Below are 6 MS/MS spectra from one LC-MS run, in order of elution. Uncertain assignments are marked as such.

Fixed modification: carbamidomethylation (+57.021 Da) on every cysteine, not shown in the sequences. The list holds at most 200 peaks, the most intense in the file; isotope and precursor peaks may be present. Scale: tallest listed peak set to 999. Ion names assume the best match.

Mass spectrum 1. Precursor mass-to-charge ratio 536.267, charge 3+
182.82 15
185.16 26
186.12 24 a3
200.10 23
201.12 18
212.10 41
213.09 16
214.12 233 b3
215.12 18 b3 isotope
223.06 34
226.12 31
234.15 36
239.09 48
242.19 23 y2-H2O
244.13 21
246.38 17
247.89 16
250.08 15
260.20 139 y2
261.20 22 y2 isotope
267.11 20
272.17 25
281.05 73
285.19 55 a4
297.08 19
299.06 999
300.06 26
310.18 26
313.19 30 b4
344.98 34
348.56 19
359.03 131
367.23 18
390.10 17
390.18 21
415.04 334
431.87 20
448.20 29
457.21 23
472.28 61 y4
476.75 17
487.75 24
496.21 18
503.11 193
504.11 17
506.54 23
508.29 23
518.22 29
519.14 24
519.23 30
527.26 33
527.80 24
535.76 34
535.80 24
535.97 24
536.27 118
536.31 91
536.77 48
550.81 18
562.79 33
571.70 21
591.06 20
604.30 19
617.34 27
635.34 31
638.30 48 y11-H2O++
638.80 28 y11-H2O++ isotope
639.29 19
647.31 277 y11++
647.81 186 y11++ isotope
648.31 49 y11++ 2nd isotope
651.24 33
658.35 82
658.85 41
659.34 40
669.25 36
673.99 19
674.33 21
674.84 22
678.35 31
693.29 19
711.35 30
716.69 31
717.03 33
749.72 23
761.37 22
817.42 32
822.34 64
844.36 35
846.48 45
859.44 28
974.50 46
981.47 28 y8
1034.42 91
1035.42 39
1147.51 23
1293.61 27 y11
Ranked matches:
1. AAAVPNTNEHEPDLK isolated at M+1: weak, 60%

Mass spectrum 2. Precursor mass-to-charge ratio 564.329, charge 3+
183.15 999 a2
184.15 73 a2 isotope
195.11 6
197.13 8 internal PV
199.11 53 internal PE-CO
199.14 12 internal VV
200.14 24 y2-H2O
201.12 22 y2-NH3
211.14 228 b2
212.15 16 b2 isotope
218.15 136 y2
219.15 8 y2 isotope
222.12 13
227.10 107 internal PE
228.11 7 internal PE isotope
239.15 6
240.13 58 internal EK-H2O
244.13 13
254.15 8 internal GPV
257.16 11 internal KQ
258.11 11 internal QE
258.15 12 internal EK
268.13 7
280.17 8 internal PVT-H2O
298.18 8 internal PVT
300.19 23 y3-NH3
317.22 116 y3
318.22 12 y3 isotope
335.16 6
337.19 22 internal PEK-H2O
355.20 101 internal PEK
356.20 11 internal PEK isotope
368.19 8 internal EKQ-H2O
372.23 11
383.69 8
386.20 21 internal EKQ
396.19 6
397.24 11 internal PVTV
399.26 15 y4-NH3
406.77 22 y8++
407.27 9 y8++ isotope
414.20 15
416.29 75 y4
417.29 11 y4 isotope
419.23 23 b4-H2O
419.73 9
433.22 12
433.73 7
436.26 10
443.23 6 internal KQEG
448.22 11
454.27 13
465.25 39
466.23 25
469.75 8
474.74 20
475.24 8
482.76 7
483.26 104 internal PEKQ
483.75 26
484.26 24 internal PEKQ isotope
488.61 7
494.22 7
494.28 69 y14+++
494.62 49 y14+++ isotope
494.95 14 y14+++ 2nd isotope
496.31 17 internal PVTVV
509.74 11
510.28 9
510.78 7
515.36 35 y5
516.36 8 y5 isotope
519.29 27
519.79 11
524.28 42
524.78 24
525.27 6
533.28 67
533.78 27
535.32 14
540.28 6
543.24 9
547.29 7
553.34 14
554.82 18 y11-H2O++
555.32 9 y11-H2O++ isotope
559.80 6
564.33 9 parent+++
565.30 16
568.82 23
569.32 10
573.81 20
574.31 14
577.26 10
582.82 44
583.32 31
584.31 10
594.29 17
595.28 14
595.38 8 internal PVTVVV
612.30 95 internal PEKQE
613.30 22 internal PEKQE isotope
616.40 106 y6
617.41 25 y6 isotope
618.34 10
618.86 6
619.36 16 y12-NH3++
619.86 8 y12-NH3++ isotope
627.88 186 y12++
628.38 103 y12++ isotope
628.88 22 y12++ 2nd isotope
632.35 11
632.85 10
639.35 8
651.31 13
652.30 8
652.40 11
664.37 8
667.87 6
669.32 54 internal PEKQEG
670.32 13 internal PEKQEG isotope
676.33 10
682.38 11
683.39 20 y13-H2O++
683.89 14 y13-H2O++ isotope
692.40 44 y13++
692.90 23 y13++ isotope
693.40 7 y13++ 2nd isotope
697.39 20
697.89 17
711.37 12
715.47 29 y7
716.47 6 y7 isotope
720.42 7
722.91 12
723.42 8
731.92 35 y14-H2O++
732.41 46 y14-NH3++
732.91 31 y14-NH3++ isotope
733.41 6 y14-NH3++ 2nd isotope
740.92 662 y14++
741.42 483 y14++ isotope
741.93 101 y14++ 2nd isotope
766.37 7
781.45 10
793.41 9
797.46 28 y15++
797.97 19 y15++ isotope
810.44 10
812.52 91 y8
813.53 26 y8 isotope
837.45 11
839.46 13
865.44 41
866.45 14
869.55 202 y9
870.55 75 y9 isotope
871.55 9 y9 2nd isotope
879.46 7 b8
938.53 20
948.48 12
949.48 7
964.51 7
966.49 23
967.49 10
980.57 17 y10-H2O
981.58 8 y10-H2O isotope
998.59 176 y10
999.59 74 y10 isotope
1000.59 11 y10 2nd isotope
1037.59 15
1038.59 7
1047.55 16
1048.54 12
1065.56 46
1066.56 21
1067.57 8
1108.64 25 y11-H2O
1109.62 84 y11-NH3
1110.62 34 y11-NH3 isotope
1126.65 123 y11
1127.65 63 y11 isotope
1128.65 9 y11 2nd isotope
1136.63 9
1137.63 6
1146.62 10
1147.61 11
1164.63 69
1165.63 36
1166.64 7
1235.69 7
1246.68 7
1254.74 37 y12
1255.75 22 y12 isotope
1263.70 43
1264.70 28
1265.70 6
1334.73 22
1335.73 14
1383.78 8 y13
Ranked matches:
1. PIPEKQEGPVTVVVAK: very strong, 99%
PTMs: none | Source protein: Protein disulfide-isomerase (CTHT_0067360, G0SGS2) | Residues: 348-363

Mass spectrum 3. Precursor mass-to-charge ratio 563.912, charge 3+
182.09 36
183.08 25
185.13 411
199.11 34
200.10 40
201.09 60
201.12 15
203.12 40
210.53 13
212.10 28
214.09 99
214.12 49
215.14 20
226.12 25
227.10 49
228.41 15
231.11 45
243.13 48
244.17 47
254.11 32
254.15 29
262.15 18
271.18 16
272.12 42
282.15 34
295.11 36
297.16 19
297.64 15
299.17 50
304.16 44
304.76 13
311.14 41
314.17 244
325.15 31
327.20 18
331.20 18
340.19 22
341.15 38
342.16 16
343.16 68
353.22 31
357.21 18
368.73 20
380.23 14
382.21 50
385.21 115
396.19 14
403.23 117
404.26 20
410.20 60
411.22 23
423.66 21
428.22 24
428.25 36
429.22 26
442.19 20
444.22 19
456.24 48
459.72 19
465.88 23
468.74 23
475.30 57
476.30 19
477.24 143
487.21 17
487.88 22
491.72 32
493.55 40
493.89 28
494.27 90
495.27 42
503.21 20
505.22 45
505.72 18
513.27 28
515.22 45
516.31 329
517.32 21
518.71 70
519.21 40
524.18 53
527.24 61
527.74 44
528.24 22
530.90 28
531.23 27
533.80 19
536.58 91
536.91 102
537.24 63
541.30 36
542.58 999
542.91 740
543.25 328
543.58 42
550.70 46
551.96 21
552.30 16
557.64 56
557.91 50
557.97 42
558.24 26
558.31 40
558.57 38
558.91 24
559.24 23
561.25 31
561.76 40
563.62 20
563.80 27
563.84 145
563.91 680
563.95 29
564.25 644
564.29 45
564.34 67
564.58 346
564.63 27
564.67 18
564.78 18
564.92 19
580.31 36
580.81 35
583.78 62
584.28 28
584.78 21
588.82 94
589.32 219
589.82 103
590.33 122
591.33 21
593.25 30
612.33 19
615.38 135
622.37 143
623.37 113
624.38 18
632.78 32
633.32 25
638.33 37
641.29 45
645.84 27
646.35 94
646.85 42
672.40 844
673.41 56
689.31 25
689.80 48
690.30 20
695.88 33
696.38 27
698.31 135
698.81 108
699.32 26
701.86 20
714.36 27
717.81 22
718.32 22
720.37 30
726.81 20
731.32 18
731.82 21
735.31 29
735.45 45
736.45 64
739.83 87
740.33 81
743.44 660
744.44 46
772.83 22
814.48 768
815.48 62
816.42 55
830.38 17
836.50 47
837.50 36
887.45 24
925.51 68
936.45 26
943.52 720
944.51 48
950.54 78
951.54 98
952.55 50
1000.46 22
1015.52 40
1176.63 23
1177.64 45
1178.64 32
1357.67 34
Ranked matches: unassigned

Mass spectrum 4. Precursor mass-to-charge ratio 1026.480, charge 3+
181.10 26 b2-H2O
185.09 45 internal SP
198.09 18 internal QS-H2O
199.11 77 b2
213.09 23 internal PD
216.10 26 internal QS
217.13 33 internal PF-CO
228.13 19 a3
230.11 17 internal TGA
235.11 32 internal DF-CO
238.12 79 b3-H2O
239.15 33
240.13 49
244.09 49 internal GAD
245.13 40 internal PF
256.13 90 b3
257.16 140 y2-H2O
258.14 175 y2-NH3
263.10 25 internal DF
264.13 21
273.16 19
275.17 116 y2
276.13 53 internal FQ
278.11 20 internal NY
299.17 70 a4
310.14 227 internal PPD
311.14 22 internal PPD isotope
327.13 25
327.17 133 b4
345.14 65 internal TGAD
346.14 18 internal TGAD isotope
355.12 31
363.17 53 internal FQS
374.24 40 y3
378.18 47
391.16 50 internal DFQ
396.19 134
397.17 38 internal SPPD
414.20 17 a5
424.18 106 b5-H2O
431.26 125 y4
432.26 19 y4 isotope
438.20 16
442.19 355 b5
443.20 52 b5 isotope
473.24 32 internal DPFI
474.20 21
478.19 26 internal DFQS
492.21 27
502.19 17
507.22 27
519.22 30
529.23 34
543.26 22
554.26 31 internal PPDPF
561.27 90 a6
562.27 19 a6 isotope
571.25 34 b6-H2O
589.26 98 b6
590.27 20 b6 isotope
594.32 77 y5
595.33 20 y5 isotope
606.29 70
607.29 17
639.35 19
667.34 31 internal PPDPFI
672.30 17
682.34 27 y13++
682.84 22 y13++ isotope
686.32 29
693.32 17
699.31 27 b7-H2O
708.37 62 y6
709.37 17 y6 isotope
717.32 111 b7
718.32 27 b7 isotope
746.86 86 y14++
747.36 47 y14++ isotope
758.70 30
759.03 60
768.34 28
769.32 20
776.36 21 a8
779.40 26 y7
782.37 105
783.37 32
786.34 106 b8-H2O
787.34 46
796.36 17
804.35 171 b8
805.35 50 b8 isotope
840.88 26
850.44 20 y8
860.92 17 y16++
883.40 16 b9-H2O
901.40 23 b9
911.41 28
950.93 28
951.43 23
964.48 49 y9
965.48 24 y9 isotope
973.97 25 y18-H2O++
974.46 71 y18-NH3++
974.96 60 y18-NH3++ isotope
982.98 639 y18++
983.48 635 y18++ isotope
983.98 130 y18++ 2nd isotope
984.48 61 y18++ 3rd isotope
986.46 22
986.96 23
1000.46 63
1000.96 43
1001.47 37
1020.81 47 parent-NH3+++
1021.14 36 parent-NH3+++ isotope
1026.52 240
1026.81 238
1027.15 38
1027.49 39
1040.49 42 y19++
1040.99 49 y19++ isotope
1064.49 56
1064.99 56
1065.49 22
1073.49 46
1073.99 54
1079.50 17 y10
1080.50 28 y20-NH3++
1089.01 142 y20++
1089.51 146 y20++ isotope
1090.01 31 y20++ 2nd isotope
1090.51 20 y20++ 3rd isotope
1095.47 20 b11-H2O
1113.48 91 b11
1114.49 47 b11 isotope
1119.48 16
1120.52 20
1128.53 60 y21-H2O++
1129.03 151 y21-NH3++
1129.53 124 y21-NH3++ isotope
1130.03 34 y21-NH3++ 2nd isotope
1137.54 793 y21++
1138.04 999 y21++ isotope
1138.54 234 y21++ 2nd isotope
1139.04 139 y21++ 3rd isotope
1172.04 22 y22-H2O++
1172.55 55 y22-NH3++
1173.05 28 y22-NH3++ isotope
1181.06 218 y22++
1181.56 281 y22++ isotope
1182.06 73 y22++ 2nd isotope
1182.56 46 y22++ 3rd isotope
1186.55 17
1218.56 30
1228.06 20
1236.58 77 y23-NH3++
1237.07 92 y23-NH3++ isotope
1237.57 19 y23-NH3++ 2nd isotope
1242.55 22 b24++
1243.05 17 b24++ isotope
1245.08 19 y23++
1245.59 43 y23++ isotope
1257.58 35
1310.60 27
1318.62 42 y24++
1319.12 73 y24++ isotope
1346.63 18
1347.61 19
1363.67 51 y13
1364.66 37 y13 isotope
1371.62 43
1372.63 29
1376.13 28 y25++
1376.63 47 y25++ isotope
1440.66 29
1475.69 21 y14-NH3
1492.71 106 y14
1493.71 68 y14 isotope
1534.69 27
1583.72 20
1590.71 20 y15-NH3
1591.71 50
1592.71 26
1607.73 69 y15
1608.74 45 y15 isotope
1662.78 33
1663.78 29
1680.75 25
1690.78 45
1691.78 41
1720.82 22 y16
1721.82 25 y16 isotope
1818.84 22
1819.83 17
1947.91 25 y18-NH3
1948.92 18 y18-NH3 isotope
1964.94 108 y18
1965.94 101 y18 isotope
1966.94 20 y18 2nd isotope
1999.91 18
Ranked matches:
1. PTGADFQSPPDPFIDEGARDNAANYGVQK: very strong, 99%
PTMs: none | Source protein: NADH-ubiquinone oxidoreductase 49 kDa subunit-like protein (CTHT_0057080, G0SCG0) | Residues: 70-98

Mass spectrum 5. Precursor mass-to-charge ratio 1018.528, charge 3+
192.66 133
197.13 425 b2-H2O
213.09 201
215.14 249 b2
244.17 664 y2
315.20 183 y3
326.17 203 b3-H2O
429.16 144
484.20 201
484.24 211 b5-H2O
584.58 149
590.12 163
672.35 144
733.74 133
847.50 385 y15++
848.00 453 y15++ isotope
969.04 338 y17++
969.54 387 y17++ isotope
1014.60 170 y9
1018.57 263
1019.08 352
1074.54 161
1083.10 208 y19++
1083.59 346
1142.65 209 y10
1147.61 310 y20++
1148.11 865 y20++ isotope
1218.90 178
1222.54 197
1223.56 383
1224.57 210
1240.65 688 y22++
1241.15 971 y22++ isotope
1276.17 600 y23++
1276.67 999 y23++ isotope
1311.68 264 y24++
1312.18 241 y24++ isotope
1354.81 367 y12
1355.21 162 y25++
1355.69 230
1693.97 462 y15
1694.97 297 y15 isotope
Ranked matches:
1. LTESAAGEEEVNEPEILVQSIRETIAPK isolated at M+1: very strong, 99%
PTMs: none | Source protein: Dynein heavy chain, cytoplasmic (CTHT_0038920, G0S3U5) | Residues: 2203-2230

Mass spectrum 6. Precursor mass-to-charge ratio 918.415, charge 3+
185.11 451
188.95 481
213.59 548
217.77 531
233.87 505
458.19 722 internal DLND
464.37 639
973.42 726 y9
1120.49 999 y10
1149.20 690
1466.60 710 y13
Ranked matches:
1. GSGSSAGVDLNDILSQMFGMHMGGMPR isolated at M+1: weak, 60%

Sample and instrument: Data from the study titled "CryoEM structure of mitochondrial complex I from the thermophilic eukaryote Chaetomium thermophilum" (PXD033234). The material is from Thermochaetoides thermophila. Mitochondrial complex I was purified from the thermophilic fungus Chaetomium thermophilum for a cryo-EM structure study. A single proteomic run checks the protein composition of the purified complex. Experimental condition: material: purified mitochondrial complex I. Digestion enzyme: trypsin. Instrument = Orbitrap Fusion Lumos; fragmentation = HCD.